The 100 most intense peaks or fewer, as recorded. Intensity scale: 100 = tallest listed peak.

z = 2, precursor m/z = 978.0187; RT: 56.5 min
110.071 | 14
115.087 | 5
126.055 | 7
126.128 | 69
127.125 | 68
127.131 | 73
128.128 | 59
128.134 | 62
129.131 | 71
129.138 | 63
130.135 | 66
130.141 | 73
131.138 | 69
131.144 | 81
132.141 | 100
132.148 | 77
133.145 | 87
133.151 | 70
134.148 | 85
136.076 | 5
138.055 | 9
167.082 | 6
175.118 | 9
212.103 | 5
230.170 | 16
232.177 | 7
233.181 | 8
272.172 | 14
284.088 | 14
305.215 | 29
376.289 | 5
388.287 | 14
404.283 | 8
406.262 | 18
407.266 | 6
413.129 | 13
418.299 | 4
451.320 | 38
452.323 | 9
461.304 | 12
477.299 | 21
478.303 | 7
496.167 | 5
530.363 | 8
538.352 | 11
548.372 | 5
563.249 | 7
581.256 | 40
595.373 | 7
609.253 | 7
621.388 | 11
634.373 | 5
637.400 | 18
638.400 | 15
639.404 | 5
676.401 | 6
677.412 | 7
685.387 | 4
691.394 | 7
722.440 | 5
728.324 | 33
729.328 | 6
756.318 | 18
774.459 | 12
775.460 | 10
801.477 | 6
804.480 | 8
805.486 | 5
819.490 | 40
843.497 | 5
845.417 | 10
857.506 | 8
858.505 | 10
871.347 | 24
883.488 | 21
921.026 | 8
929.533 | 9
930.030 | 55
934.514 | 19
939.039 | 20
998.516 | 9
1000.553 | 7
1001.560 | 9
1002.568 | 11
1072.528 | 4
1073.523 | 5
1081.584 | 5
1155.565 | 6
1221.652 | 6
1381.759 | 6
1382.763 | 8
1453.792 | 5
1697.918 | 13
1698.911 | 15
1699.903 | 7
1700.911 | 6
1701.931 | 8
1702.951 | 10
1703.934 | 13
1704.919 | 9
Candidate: (+304.21)-TAPTLS(+79.97)PEHWK(+304.21)
ID confidence: good, 85%
Modified residues: a TMTpro tag on the N-terminus, phosphorylation on S6 and a TMTpro tag on K11 | Monoisotopic mass: 1954.0211 Da | Precursor mass error: +0.9 ppm | Intensity explained: 65% | Bonds covered: 6 of 10 | From protein: Chromosome alignment-maintaining phosphoprotein 1 (CHAMP1, Q96JM3) | Protein's organism: Homo sapiens | Measured neutral mass: 1954.023 Da
What each peak is: 110.071 [Imm-H]; 126.128 [tag reporter]; 127.125 [tag reporter]; 127.131 [tag reporter]; 128.128 [tag reporter]; 128.134 [tag reporter]; 129.131 [tag reporter]; 129.138 [tag reporter]; 130.135 [tag reporter]; 130.141 [tag reporter]; 131.138 [tag reporter]; 131.144 [tag reporter]; 132.141 [tag reporter]; 132.148 [tag reporter]; 133.145 [tag reporter]; 133.151 [tag reporter]; 134.148 [tag reporter]; 305.215 [whole tag]; 406.262 [b1]; 407.266 [b1 iso1]; 451.320 [y1]; 452.323 [y1 iso1]; 477.299 [b2]; 478.303 [b2 iso1]; 637.400 [y2]; 638.400 [y2 iso1]; 639.404 [y2 iso2]; 774.459 [y3]; 775.460 [y3 iso1]; 857.506 [b6-H3PO4]; 1000.553 [y5]

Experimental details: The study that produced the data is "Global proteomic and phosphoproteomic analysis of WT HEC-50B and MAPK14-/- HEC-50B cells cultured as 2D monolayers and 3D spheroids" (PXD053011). Organism(s): Homo sapiens. Conditions of this sample: strain: HEC-50B; material: cells; time: 12 days culture; extract: phosphopeptides (Fe-NTA enrichment); mixed conditions: wild type and MAPK14 knockout, 2D monolayer and 3D spheroid; fraction: 1. The proteins were cleaved with trypsin. Instrument = Orbitrap Exploris 480; fragmentation = HCD.